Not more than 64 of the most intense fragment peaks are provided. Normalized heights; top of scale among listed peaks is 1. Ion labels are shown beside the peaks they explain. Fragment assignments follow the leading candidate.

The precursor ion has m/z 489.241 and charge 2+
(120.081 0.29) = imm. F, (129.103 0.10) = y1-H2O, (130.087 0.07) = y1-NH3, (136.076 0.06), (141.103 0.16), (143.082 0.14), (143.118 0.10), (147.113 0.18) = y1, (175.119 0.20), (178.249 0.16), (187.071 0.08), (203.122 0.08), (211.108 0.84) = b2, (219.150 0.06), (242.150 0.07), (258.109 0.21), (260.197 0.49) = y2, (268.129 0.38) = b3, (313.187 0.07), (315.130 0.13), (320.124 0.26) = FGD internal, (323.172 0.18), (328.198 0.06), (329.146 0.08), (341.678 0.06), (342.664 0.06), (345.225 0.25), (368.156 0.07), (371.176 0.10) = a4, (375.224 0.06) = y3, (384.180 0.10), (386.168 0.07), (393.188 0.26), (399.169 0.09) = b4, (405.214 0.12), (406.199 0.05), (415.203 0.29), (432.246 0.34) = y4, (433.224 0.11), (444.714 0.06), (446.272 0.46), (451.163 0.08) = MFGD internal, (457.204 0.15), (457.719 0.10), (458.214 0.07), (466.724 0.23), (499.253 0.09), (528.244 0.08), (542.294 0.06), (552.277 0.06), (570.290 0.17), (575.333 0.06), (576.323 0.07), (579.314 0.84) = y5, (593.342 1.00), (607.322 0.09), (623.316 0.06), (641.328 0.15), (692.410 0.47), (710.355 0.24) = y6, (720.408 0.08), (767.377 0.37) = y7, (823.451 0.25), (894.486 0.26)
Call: IN[-17.0265]GMFGDIK
Probability correct: 0.75
Neutral mass: 976.467 Da

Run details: organism=Moorella thermoacetica ATCC 39073. The sample: strain: ATCC 39073. The proteins were cleaved with trypsin. Precursors were fragmented using HCD; instrument: Orbitrap Fusion Lumos.